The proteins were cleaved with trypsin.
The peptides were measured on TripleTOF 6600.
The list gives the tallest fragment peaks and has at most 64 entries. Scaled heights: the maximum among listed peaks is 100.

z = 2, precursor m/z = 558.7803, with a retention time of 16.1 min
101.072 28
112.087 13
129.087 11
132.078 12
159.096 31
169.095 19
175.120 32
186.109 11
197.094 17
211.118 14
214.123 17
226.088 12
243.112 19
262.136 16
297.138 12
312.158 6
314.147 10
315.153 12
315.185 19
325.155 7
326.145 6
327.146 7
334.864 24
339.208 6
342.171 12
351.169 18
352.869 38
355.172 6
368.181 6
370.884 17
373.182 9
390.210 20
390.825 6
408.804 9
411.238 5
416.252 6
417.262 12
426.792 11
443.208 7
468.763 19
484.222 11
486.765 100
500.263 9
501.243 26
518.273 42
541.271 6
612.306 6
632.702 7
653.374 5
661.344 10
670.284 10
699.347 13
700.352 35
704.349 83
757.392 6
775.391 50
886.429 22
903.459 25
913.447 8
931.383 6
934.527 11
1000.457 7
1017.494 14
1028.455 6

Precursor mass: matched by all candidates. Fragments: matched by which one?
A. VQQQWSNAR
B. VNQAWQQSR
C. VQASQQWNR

Candidate B. Matched b and y ion counts: 2 for A, 9 for B and 2 for C.

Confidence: 99%
Ion assignments: {"175.120": "y(1)+ +R", "390.210": "y(3)+ +QS", "518.273": "y(4)+ +Q", "704.349": "y(5)+ +W", "775.391": "y(6)+ +A", "903.459": "y(7)+ +Q", "1017.494": "y(8)+ +N", "214.123": "b(2)+ +VN", "342.171": "b(3)+ +Q", "373.182": "y(3)-NH3+", "500.263": "y(4)-H2O+", "501.243": "y(4)-NH3+", "757.392": "y(6)-H2O+", "886.429": "y(7)-NH3+", "1000.457": "y(8)-NH3+", "197.094": "b(2)-NH3+", "325.155": "b(3)-NH3+", "314.147": "int. NQA", "443.208": "int. WQQ", "101.072": "immonium Q", "112.087": "immonium R-NH3"}